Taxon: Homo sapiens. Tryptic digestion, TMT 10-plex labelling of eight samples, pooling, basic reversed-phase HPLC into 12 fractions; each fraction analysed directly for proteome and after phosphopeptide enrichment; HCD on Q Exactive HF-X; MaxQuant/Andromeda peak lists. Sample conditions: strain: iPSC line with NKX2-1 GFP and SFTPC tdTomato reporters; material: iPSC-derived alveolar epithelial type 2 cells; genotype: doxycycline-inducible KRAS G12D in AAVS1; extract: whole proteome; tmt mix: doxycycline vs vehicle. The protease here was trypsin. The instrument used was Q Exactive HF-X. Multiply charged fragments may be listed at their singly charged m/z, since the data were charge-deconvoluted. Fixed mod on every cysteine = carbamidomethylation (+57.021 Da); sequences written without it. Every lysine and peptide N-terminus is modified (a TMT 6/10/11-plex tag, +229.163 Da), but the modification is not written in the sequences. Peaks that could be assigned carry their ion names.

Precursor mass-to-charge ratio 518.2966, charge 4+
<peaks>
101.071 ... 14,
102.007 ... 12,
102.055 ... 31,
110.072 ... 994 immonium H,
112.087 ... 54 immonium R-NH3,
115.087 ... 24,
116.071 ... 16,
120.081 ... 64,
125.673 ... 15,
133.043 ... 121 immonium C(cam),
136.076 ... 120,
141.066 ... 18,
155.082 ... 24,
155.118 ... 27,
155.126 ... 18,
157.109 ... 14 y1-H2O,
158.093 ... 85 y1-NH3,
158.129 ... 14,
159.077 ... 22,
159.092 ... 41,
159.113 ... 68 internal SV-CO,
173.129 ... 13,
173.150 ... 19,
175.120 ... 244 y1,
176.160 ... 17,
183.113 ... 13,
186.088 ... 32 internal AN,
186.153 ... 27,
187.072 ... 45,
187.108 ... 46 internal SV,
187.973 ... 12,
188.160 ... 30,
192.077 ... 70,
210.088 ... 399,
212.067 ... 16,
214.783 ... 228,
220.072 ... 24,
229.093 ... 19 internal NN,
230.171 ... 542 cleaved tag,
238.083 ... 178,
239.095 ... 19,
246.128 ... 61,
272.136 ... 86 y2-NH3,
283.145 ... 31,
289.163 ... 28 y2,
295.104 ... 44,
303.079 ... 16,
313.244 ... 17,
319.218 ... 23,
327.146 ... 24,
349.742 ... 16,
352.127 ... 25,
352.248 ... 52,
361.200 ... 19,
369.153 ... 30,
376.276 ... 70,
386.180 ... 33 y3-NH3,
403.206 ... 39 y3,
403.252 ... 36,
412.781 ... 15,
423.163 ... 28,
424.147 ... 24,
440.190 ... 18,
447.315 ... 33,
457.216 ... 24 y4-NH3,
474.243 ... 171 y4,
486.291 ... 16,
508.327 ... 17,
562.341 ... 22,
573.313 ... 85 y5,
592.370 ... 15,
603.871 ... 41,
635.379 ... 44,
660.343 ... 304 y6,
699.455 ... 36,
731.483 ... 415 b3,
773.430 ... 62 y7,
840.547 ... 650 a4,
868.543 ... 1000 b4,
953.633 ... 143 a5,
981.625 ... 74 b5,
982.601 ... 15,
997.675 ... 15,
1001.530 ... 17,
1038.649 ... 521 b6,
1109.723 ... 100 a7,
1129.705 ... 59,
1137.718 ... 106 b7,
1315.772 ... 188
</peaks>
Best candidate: SGKHIGVCISVANNR
Confidence in the match: 99%
PTMs: only the fixed ones | Monoisotopic mass: 2069.1570 Da | Explained intensity: 70% | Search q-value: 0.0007